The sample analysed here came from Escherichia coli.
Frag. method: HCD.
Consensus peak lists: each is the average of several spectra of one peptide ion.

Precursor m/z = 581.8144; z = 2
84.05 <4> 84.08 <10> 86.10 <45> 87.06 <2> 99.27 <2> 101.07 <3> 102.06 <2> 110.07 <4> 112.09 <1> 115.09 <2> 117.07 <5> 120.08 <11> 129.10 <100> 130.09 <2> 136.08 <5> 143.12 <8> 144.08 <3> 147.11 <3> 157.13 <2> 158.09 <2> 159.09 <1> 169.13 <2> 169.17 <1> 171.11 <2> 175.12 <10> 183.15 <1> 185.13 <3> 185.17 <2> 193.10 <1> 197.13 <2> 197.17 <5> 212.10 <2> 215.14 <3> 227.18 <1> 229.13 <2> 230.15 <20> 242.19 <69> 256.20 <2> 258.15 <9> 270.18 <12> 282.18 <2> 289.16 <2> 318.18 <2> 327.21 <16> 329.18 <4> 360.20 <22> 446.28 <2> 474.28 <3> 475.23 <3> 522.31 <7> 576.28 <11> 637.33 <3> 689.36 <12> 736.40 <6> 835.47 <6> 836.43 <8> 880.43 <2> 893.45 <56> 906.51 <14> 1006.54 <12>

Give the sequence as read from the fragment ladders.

Precursor (2+) at m/z 581.8144: neutral mass 1161.614 Da.

y series from the C-terminal end, starting value H2O + H+ (19.018):
y1 175.12: +156.10 = R
y ion 289.16: +114.04 = perhaps N, or G + G
y ion 360.20: +71.04 = A
y ion 475.23: +115.03 = D
y ion 576.28: +101.05 = T
y ion 689.36: +113.08 = L/I
y ion 836.43: +147.07 = F
y ion 893.45: +57.02 = G
y ion 1006.54: +113.09 = L/I
Gap between the last y ion and the whole peptide (MH+): 156.08 = possibly R, or G + V

The b series is read from the N-terminus and starts from a proton (1.007):
b2 270.18: +269.17 = possibly L/I + R
b3 327.21: +57.03 = G
b4 474.28: +147.07 = F

That gives <gap 156.08>LGFLTDA<gap 114.04>R; these steps do not settle the rest. L stands for leucine or isoleucine, which have the same mass.

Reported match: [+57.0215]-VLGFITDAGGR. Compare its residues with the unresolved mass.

[+57.0215]-V weighs 156.090, for the gap of 156.08.
GG weighs 114.043, for the gap of 114.04.
Peptide mass: 1161.614 Da (calculated).

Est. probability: 99%
Assignments:
86.10 imm(L/I)
112.09 imm(R-NH3)
120.08 imm(F)
129.10 a1
143.12 internal LG-CO
158.09 y1-NH3
171.11 internal LG
175.12 y1
197.13 internal IT-H2O
215.14 internal IT
242.19 a2
270.18 b2
289.16 y3
318.18 internal LGF
327.21 b3
360.20 y4
446.28 a4
474.28 b4
475.23 y5
576.28 y6
689.36 y7
836.43 y8
893.45 y9
1006.54 y10